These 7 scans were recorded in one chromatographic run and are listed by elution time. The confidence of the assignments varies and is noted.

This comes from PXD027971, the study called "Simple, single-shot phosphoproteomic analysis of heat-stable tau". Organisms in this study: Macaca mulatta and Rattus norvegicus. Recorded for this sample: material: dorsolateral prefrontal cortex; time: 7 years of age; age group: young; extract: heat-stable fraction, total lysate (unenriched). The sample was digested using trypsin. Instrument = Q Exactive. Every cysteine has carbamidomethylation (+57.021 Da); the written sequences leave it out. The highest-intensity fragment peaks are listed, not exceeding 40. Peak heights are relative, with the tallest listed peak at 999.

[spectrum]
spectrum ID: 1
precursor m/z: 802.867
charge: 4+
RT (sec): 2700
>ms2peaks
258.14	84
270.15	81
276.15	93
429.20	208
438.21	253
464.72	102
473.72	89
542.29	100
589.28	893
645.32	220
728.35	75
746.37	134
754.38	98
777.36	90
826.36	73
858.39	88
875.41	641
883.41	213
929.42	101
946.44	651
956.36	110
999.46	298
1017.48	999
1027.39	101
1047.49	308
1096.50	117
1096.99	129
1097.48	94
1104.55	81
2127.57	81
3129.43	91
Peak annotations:
| m/z | ion |
|---|---|
| 258.14 | y2-H2O |
| 270.15 | PAT internal |
| 276.15 | y2 |
| 429.20 | b9-H2O++ |
| 438.21 | b9++ |
| 464.72 | b10-H2O++ |
| 473.72 | b10++ |
| 542.29 | PATGSK internal |
| 589.28 | y5 |
| 645.32 | b7 |
| 728.35 | b8-H2O |
| 746.37 | b8 |
| 858.39 | b9-NH3 |
| 875.41 | b9 |
| 929.42 | b10-NH3 |
| 946.44 | b10 |
| 956.36 | y8 |
| 999.46 | b11-H2O |
| 1017.48 | b11 |
| 1027.39 | y9 |
| 1047.49 | y21-H3PO4++ |
Top candidate: KGEGTTATEAAPATGSKPDEPGKAGET[Phospho]PSEEK (fairly confident, 90%)
Modifications: phosphorylation on T27 | Backbone bonds with an ion: 9 of 31

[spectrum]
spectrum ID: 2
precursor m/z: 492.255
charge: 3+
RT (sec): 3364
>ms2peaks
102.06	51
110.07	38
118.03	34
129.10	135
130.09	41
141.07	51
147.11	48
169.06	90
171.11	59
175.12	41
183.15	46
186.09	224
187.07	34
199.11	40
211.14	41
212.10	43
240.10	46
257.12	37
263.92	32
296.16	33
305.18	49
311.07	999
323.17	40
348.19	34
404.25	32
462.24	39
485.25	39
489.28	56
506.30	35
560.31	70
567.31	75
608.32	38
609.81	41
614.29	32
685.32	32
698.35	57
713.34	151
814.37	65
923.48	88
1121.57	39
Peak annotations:
| m/z | ion |
|---|---|
| 110.07 | immonium H |
| 129.10 | y1-H2O |
| 130.09 | y1-NH3 |
| 147.11 | y1 |
| 169.06 | b2-NH3 |
| 186.09 | b2 |
| 240.10 | b3-NH3 |
| 257.12 | b3 |
| 296.16 | PPT internal |
| 348.19 | y3 |
| 462.24 | y8++ |
| 485.25 | y4 |
| 506.30 | PPTPL internal |
| 609.81 | y11++ |
| 713.34 | y6 |
| 923.48 | y8 |
| 1121.57 | y10 |
Top candidate: ANAPPTPLPMHSNK (confident, 99%)
Modifications: none | Backbone bonds with an ion: 8 of 13

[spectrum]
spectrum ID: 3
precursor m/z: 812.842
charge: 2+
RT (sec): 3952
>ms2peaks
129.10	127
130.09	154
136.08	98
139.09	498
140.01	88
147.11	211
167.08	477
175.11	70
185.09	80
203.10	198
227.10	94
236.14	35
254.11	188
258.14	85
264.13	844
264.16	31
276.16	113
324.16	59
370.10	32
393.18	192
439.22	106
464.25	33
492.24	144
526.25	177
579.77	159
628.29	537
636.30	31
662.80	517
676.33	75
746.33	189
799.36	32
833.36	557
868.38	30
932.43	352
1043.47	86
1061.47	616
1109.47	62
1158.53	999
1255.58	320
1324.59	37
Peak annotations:
| m/z | ion |
|---|---|
| 129.10 | y1-H2O |
| 130.09 | y1-NH3 |
| 136.08 | immonium Y |
| 147.11 | y1 |
| 175.11 | a2 |
| 185.09 | b2-H2O |
| 203.10 | b2 |
| 227.10 | PE internal |
| 258.14 | y2-H2O |
| 276.16 | y2 |
| 324.16 | PPE internal |
| 370.10 | b3 |
| 439.22 | y3 |
| 526.25 | y4 |
| 579.77 | y10++ |
| 628.29 | y11++ |
| 662.80 | y12-H3PO4++ |
| 746.33 | y6 |
| 833.36 | y7 |
| 932.43 | y8 |
| 1043.47 | y9-H2O |
| 1061.47 | y9 |
| 1158.53 | y10 |
| 1255.58 | y11 |
| 1324.59 | y12-H3PO4 |
Top candidate: TTS[Phospho]PPEVSGYSYEK (confident, 98%)
Modifications: phosphorylation on S3 | Backbone bonds with an ion: 11 of 13

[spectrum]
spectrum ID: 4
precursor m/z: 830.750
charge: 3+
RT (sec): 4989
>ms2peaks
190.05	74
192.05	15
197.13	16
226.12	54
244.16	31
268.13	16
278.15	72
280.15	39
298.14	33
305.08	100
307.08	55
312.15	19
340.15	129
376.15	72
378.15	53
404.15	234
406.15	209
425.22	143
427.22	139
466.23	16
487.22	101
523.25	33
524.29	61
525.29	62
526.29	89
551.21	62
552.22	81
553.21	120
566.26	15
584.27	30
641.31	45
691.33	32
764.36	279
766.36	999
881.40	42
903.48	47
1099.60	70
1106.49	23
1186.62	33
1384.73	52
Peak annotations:
| m/z | ion |
|---|---|
| 244.16 | y2 |
| 566.26 | b7-H2O |
| 584.27 | b7 |
| 881.40 | b10 |
| 903.48 | y8 |
| 1099.60 | y10 |
| 1186.62 | y11 |
| 1384.73 | y13 |
Top candidate: EGAASPAPEAPQPTSPVETSTQLPK (fairly confident, 90%)
Modifications: none | Backbone bonds with an ion: 7 of 24

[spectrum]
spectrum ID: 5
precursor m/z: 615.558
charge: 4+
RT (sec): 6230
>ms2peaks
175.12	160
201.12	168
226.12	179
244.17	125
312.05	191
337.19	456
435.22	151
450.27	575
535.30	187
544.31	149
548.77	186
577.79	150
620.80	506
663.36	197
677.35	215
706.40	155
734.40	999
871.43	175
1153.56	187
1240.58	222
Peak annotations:
| m/z | ion |
|---|---|
| 201.12 | LS internal |
| 226.12 | PQ internal |
| 435.22 | y5 |
| 535.30 | b6 |
| 548.77 | y11++ |
| 620.80 | y13++ |
| 663.36 | b7 |
| 677.35 | y7 |
| 706.40 | a8 |
| 734.40 | b8 |
| 871.43 | y9 |
| 1153.56 | y12 |
| 1240.58 | y13 |
Top candidate: GGHIGLQAPGLSMSGPQGHLESGSGK (fairly confident, 90%)
Modifications: none | Backbone bonds with an ion: 9 of 25

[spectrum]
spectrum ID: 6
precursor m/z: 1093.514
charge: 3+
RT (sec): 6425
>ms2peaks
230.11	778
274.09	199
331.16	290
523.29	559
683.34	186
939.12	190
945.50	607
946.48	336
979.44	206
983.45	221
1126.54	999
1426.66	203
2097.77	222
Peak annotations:
| m/z | ion |
|---|---|
| 230.11 | b2 |
| 331.16 | b3 |
| 523.29 | y5 |
| 683.34 | b7 |
| 983.45 | y27+++ |
| 1126.54 | y10 |
Top candidate: TQTPPASPAPQPTEERLPSS[Phospho]PVYEDAASFK (doubtful, 35%); else TQTPPASPAPQPTEERLPS[Phospho]SPVYEDAASFK (doubtful, 10%); else TQTPPASPAPQPT[Phospho]EERLPSSPVYEDAASFK (doubtful, 5%); else TQTPPAS[Phospho]PAPQPTEERLPSSPVYEDAASFK (doubtful, 5%)

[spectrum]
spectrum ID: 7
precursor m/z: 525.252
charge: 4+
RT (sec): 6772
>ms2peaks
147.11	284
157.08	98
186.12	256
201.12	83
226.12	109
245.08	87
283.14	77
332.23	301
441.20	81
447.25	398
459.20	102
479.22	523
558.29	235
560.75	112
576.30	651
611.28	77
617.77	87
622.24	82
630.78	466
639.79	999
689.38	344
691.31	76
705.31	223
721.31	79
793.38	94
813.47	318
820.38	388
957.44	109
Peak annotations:
| m/z | ion |
|---|---|
| 147.11 | y1 |
| 558.29 | b5 |
| 630.78 | y10-H2O++ |
| 639.79 | y10++ |
| 721.31 | y11++ |
| 820.38 | y13++ |
Top candidate: DFVPVVYHDLTCCLTMK (fairly confident, 90%)
Modifications: only the fixed ones | Backbone bonds with an ion: 5 of 16